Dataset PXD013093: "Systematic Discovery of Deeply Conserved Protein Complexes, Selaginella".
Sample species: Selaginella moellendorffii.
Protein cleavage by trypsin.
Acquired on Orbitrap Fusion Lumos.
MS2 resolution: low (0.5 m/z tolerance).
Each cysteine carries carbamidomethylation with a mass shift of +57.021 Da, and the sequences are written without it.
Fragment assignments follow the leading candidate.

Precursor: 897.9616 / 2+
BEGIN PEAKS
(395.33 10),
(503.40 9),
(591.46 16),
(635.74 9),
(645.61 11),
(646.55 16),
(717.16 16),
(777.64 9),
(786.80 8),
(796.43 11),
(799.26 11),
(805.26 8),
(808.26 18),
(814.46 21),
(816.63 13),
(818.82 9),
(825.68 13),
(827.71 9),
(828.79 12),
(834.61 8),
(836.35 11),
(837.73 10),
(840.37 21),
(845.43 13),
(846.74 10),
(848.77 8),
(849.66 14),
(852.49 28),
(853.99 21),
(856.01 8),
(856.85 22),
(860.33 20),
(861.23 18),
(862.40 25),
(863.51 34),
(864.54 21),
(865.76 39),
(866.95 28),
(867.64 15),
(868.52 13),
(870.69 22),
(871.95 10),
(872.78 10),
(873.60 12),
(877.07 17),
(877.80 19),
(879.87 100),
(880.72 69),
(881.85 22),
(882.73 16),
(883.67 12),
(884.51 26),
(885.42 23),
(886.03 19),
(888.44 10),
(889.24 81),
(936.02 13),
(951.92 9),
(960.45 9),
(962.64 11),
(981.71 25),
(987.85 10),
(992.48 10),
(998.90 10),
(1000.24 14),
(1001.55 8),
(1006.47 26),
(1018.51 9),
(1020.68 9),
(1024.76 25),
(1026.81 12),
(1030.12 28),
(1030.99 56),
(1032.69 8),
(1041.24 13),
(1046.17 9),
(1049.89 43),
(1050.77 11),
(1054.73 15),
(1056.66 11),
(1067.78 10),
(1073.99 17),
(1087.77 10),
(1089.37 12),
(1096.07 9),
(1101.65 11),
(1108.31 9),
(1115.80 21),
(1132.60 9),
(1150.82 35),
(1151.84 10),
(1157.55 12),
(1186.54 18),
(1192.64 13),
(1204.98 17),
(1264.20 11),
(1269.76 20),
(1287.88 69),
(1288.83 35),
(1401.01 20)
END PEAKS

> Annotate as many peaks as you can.
mz,ion
591.46,y4
777.64,y6
848.77,y7
962.64,y8
1049.89,y9
1150.82,y10
1287.88,y11
1401.01,y12
395.33,b4
645.61,b6
1204.98,b12
889.24,parent-H2O²⁺
1050.77,y9 M+1
1151.84,y10 M+1
1288.83,y11 M+1

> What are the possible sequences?
PAILLHTSNAGETWER (firm, 99%)

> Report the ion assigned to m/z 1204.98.
The ion at m/z 1204.98 is b12, corresponding to the first 12 residues (PAILLHTSNAGE), charge 1+.

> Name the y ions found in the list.
y4, y6, y7, y8, y9, y10, y11 and y12.

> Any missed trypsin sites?
The peptide contains none.